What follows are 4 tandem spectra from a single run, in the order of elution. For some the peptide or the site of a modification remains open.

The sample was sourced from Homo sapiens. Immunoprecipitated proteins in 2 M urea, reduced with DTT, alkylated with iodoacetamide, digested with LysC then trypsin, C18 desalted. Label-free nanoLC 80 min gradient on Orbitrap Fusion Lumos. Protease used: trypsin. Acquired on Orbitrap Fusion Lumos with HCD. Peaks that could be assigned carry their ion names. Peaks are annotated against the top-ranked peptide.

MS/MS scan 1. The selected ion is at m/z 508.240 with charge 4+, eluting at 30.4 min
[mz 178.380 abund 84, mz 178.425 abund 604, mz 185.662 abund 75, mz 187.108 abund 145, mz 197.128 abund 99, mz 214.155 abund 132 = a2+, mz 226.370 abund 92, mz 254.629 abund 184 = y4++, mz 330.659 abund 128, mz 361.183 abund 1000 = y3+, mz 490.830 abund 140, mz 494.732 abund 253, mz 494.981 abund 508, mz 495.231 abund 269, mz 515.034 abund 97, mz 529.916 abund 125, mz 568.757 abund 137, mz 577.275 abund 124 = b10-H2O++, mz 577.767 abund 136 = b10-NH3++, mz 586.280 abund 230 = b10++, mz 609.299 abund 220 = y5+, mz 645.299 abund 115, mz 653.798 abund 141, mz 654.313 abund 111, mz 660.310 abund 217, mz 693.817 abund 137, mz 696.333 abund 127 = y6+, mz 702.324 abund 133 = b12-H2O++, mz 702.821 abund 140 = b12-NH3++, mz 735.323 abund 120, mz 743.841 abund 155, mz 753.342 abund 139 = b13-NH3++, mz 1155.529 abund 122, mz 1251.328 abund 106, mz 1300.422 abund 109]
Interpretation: QLNYKHQDGSYSTFGER
Probability correct: 0.90
Elemental formula: C88H128N26O30
Share of listed intensity explained: 39%
Bonds covered: 5 of 16
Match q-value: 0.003
Source protein: Pregnancy zone protein (PZP, P20742)
Position in protein: 1021-1037

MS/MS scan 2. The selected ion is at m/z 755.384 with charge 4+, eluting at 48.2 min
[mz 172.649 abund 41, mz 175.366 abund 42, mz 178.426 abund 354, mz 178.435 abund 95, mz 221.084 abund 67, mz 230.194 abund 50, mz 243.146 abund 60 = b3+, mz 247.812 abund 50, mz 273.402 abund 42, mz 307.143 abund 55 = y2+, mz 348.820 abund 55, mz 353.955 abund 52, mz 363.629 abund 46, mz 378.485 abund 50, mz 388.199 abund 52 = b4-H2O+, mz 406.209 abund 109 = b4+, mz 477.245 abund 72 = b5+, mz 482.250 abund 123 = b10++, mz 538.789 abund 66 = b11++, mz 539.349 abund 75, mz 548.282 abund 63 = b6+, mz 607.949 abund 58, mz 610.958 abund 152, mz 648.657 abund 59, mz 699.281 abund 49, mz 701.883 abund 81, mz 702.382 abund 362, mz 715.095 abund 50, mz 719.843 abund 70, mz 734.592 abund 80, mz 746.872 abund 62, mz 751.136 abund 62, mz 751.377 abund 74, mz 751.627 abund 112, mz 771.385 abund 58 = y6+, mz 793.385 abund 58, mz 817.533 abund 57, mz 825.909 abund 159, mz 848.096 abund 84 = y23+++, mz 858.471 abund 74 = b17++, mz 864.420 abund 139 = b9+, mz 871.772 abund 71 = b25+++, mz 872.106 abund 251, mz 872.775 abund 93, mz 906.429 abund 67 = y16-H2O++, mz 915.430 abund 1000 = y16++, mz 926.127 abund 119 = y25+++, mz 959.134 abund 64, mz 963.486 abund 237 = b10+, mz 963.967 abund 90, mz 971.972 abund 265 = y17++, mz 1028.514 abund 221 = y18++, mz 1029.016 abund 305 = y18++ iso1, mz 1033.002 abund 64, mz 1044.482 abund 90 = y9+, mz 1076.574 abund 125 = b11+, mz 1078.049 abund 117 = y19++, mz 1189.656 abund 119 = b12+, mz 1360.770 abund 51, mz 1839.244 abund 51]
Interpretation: GGKYAATSQVLLPSKDVMQGTDEHVVC(cam)K
Probability correct: 0.90
Elemental formula: C129H212N36O43S2
Share of listed intensity explained: 53%
Bonds covered: 13 of 27
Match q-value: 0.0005
Source protein: Immunoglobulin heavy constant mu (IGHM, P01871)
Position in protein: 62-89

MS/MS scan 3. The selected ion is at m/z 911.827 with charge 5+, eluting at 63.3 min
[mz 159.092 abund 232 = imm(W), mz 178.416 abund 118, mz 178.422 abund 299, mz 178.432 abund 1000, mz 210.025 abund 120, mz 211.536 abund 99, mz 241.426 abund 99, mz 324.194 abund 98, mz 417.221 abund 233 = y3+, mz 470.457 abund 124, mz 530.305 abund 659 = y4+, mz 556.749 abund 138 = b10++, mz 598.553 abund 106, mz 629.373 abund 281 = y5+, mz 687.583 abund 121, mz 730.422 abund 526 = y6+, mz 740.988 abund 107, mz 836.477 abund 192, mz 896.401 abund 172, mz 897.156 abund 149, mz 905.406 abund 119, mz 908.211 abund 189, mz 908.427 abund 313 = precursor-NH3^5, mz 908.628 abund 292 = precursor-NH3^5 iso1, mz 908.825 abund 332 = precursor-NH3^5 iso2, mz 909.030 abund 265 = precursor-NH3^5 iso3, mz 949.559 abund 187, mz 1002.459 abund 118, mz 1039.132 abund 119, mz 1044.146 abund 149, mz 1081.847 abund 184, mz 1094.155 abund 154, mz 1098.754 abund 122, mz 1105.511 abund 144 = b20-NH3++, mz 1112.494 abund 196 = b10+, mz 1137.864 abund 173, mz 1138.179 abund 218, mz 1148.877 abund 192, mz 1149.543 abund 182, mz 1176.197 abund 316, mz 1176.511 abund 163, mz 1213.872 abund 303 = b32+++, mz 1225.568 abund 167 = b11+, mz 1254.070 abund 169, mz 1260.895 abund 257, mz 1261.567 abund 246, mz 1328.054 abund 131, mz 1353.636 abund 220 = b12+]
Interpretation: KGGETSEM(ox)YLIQPDSSVKPYRVYC(cam)DM(ox)NTENGGWTVIQNR
Probability correct: 0.60
Other possibilities: none of these (0.40)

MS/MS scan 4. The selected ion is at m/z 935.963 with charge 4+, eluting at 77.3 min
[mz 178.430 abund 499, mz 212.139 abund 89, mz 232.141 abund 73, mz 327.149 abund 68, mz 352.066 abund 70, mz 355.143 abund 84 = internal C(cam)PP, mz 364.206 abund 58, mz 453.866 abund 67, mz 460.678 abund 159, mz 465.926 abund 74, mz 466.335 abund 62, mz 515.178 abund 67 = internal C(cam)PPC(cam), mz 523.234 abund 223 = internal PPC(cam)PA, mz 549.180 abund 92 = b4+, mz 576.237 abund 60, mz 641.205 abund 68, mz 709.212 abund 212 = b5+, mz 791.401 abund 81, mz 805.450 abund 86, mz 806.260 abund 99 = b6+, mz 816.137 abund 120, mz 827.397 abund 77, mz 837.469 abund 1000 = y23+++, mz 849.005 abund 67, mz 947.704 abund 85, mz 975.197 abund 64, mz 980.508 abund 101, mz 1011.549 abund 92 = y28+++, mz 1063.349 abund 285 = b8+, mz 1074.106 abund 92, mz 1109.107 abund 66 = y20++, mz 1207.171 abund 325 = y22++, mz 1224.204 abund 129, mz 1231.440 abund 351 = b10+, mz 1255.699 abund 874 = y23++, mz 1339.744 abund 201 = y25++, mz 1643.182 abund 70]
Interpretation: C(cam)C(cam)VEC(cam)PPC(cam)PAPPVAGPSVFLFPPKPKDTLM(ox)ISR
Probability correct: 0.60
Other possibilities: none of these (0.40)